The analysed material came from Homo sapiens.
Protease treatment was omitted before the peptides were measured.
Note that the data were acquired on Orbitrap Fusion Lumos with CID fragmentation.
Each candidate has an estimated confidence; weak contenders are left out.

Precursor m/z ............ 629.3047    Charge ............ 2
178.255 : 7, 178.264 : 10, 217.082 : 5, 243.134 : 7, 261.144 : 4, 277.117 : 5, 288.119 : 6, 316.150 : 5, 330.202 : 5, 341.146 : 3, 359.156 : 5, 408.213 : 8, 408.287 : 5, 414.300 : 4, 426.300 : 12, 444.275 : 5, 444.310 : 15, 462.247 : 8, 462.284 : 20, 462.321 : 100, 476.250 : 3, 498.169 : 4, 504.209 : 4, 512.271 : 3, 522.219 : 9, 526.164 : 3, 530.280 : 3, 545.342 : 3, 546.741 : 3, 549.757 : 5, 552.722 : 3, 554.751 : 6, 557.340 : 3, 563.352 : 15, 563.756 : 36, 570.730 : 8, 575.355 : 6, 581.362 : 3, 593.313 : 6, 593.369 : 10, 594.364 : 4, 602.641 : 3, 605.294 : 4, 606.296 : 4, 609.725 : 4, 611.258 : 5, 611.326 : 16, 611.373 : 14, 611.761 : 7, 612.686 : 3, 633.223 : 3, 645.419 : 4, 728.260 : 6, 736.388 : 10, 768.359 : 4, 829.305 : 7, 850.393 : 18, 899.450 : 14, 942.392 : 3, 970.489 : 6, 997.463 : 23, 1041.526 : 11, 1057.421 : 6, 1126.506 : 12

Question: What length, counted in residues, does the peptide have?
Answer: Residue count: 11.

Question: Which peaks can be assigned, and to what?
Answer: 261.144 = y2 +EI, 408.213 = y3 +F, 736.388 = y6 +KEA, 899.450 = y7 +Y, 970.489 = y8 +A, 1041.526 = y9 +A, 217.082 = b2 +SE, 288.119 = b3 +A, 359.156 = b4 +A, 522.219 = b5 +Y, 850.393 = b8 +KEA, 997.463 = b9 +F, 1126.506 = b10 +E, 563.756 = b10^2+, 243.134 = y2-18, 341.146 = b4-18, 504.209 = b5-18, 554.751 = b10-18^2+, 476.250 = KEAF internal

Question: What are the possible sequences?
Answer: SEAAYKEAFEI
Est. probability: 0.99
Alternatives: none